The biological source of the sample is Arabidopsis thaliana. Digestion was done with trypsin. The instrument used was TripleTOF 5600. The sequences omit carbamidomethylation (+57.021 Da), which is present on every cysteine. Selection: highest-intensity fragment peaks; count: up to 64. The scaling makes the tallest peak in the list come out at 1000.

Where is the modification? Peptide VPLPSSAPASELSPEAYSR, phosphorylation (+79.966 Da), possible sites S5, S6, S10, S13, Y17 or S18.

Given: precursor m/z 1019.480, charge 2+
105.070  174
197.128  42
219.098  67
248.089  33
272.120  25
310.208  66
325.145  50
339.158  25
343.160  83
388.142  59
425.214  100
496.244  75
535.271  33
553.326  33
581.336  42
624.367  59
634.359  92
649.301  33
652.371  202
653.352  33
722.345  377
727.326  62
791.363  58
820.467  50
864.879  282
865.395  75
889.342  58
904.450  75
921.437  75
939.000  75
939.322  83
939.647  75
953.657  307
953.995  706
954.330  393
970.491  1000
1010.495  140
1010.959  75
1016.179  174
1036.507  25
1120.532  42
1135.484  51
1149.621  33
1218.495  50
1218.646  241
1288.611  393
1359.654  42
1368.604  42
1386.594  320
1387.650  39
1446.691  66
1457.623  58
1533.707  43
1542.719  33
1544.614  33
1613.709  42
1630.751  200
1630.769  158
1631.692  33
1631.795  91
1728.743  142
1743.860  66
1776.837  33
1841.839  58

Site = S13; peptide = VPLPSSAPASELS(ph)PEAYSR. On the basis of y(7) at 889.342 and b(12) at 1149.621, the site that fits is S13, not S10. y(3) at 425.214, y(4) at 496.244 and y(6) at 722.345 can be matched with the modification on S13, but not with it on Y17. The ion evidence from y(3) at 425.214, y(4) at 496.244 and y(6) at 722.345 matches a modified S13 and not a modification on S18.

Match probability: 99%
Matched peaks:
- precursor-H3PO4 2+, 970.491
- y(12)-H3PO4, 1288.611
- y(6), 722.345
- y(12), 1386.594
- y(16) 2+, 864.879
- b(13)-H3PO4, 1218.646
- b(7), 652.371
- y(16)-H3PO4, 1630.769
- y(16), 1728.743
- precursor-H2O 2+, 1010.495
- y(3), 425.214
- b(7)-H2O, 634.359
- int. PSSA, 343.160
- y(4), 496.244
- y(8)-H3PO4, 904.450
- y(17) 2+, 921.437
- precursor-NH3 2+, 1010.959
- b(3), 310.208
- y(14)-H3PO4, 1446.691
- y(17)-H3PO4, 1743.860
- a(7), 624.367
- y(7)-H3PO4, 791.363
- y(7), 889.342
- y(13), 1457.623
- y(17), 1841.839
- b(9), 820.467
- y(10), 1218.495
- y(15)-H3PO4, 1533.707
- b(2), 197.128
- b(6), 581.336
- y(10)-H3PO4, 1120.532
- y(13)-H3PO4, 1359.654
- y(12)-H2O, 1368.604
- y(15)-H2O, 1613.709
- b(12), 1149.621
- b(15), 1542.719
- y(15), 1631.692
- b(17), 1776.837